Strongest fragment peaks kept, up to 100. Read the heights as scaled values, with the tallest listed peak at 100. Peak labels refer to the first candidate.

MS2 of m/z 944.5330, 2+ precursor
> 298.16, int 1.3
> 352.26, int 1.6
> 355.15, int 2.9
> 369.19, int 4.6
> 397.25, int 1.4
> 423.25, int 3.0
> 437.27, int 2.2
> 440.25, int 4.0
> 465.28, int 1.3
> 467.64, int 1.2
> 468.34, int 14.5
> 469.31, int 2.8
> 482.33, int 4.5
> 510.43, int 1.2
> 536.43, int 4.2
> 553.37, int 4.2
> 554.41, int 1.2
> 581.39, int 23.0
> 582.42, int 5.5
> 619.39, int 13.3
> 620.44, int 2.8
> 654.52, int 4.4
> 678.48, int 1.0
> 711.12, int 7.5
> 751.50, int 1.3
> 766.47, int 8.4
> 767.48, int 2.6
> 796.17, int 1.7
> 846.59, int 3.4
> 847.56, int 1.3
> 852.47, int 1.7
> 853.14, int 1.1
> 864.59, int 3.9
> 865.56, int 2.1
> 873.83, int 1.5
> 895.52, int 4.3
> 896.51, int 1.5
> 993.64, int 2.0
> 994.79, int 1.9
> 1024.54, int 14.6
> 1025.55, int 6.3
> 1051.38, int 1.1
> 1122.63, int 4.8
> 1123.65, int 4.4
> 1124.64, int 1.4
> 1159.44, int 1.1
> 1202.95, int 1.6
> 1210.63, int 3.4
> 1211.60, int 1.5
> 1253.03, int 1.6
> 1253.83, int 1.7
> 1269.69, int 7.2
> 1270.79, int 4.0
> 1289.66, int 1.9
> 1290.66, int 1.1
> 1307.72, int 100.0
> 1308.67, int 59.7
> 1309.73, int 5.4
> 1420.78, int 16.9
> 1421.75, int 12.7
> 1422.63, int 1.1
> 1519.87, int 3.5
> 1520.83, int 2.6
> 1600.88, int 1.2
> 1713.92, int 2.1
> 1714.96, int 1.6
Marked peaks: 369.19 [b4+], 440.25 [a5+], 468.34 [b5+], 469.31 [b5+ isotope], 581.39 [b6+], 582.42 [b6+ isotope], 619.39 [y5+], 620.44 [y5+ isotope], 654.52 [y11++], 678.48 [b7+], 711.12 [y12++], 766.47 [y6+], 767.48 [y6+ isotope], 846.59 [b9-H2O+], 847.56 [b9-H2O+ isotope], 864.59 [b9+], 865.56 [b9+ isotope], 895.52 [y7+], 896.51 [y7+ isotope], 993.64 [b10+], 1024.54 [y8+], 1025.55 [y8+ isotope], 1122.63 [b11+], 1210.63 [y10+], 1211.60 [y10+ isotope], 1269.69 [b12+], 1270.79 [b12+ isotope], 1307.72 [y11+], 1308.67 [y11+ isotope], 1420.78 [y12+], 1421.75 [y12+ isotope], 1519.87 [y13+], 1520.83 [y13+ isotope], 1600.88 [b15+], 1713.92 [b16+], 1714.96 [b16+ isotope]
Putative peptide: ALLAVLPSVEEFPYAIR - 99%
Elemental formula: C90H142N20O24; Calculated monoisotopic mass: 1887.0506 Da; Precursor error: +0.5 ppm; Intensity explained: 85%; Cleavages seen: 10 of 16; From protein: Polyribonucleotide nucleotidyltransferase (pnp, A0A1M6CEG3); Residues: 410-426; Neutral mass: 1887.051 Da

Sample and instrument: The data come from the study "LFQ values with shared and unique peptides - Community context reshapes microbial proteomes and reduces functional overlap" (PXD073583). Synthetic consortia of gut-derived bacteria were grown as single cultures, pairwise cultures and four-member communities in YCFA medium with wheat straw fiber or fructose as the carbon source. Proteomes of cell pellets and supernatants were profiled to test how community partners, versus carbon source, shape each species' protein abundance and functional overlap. Experimental condition: medium: YCFA medium. The sample was digested using trypsin. The experiment used CID for fragmentation. Expect fragment mass errors of up to 0.5 m/z.